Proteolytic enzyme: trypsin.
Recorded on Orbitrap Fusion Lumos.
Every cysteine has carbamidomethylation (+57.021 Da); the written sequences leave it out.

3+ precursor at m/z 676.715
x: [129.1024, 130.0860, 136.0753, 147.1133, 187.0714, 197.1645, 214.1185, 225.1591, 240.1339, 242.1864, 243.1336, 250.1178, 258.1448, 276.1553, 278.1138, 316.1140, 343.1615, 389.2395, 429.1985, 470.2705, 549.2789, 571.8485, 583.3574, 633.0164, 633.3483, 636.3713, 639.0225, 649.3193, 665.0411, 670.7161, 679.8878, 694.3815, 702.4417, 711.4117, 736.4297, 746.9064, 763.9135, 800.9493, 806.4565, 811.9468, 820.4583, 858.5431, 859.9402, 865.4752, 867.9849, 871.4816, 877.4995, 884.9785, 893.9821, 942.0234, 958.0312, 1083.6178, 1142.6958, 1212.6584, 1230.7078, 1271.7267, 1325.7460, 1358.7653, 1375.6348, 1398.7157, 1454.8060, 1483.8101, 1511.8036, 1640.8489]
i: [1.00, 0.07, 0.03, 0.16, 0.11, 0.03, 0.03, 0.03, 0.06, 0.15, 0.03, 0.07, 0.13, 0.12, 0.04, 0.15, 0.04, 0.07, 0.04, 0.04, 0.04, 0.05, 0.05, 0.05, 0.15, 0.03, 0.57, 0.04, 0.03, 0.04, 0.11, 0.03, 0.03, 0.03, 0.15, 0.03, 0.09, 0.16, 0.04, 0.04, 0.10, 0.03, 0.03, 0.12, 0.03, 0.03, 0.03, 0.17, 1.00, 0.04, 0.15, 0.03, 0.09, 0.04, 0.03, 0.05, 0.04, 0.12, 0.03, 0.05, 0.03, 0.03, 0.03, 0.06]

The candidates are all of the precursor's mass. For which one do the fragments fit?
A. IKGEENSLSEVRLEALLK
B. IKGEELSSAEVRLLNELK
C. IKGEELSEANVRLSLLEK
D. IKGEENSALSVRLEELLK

Answer: C
Counting the matched b and y ions gives 8 for A, 14 for B, 19 for C and 9 for D.

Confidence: near certain, 99%
Fragment assignments:
- y1 +K, 147.1133
- y2 +E, 276.1553
- y3 +L, 389.2395
- y6 +LSL, 702.4417
- y7 +R, 858.5431
- y10 +ANV, 1142.6958
- y10(2+), 571.8485
- y11 +E, 1271.7267
- y11(2+), 636.3713
- y12 +S, 1358.7653
- y12(2+), 679.8878
- y13(2+) +L, 736.4297
- y14(2+) +E, 800.9493
- y15(2+) +E, 865.4752
- y16(2+) +G, 893.9821
- y17(2+) +K, 958.0312
- y17(3+), 639.0225
- b2 +IK, 242.1864
- b14(2+), 763.9135
- b15(2+) +L, 820.4583
- y1-H2O, 129.1024
- y1-NH3, 130.0860
- y2-H2O, 258.1448
- y16-H2O(2+), 884.9785
- b2-NH3, 225.1591
- b15-NH3(2+), 811.9468
- b16-H2O(2+), 867.9849
- prec-H2O(3+), 670.7161
- GE internal, 187.0714
- NV internal, 214.1185
- EL internal, 243.1336
- GEE internal, 316.1140
- GEEL internal, 429.1985